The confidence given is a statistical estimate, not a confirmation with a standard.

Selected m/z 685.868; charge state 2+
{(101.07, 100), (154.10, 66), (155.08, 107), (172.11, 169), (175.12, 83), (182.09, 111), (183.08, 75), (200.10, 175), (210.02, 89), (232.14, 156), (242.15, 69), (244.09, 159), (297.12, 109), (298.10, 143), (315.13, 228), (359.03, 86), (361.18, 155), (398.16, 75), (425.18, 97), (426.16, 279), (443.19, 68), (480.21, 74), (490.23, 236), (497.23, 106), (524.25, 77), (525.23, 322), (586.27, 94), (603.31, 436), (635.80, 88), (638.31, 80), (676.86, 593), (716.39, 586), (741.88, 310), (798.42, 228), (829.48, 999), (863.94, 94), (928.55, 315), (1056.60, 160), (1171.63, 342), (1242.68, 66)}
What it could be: {"QADQVLLLEEGR": "confident, 99%"}
Share of listed intensity explained: 81%
Backbone bonds with an ion: 11 of 11
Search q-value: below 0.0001
Source protein: Probable ATP-binding component of ABC transporter (PA4222, Q9HWG7)
Location: 528-539
Taxon: Pseudomonas aeruginosa
Observed mass: 1369.721 Da
Order taken from the database: none
Peaks accounted for: {"a1": 101.07, "a2": 172.11, "y1": 175.12, "b2-18": 182.09, "b2-17": 183.08, "b2": 200.10, "y2": 232.14, "internal-DQ": 244.09, "b3-18": 297.12, "b3-17": 298.10, "b3": 315.13, "y3": 361.18, "b4-18": 425.18, "b4-17": 426.16, "b4": 443.19, "y4": 490.23, "b5-18": 524.25, "b5-17": 525.23, "y5": 603.31, "b6-17": 638.31, "precursor-18^2+": 676.86, "y6": 716.39, "y7": 829.48, "y8": 928.55, "y9": 1056.60, "y10": 1171.63, "y11": 1242.68}

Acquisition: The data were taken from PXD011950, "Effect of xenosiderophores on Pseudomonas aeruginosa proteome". Sample origin: Pseudomonas aeruginosa PAO1. Sample details: strain: PAO1; material: cell lysate; medium: iron-starvation medium. Cleavage enzyme: trypsin. Spectra were acquired on Q Exactive.